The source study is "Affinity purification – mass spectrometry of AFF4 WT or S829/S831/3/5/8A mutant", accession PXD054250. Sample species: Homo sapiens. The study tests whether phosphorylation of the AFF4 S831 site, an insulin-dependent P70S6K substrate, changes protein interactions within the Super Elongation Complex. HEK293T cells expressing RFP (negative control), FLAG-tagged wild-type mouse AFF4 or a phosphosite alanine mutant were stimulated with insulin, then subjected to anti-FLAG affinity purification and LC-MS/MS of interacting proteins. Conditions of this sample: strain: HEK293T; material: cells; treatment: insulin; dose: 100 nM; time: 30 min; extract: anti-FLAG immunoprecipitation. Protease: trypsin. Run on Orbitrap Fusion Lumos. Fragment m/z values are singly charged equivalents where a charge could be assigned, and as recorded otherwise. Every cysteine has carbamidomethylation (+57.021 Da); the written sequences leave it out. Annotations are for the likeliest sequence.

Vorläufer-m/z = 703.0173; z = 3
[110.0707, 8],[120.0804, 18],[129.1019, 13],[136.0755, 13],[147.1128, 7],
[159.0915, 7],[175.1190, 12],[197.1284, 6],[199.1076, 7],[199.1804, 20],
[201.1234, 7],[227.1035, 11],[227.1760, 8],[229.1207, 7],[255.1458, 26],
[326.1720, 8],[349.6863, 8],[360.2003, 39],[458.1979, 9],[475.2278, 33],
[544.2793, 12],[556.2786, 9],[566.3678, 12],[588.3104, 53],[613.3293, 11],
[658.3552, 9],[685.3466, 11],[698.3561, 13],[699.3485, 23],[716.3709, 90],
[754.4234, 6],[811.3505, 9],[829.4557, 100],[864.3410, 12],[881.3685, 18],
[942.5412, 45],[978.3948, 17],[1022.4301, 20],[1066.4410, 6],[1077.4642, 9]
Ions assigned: 829.46 is y(7); 716.37 is y(6); 588.31 is y(5); 942.54 is y(8); 360.20 is y(3); 475.23 is y(4); 699.35 is y(6)-NH3; 199.18 is a(2); 881.37 is b(8); 698.36 is y(6)-H2O; 175.12 is y(1); 864.34 is b(8)-NH3; 458.20 is y(4)-NH3; 349.69 is y(6)-H2O^2+; 227.18 is b(2); 201.12 is int(TV); 229.12 is int(ID); 1066.44 is b(10)
Peptide: ILTATVDNANVLLQIDNAR and an iron(III) ion in place of three protons (+52.911 Da), position not fixed by the fragments (prob. 0.90)
Protein's organism: Homo sapiens
Precursor neutral mass: 2106.030 Da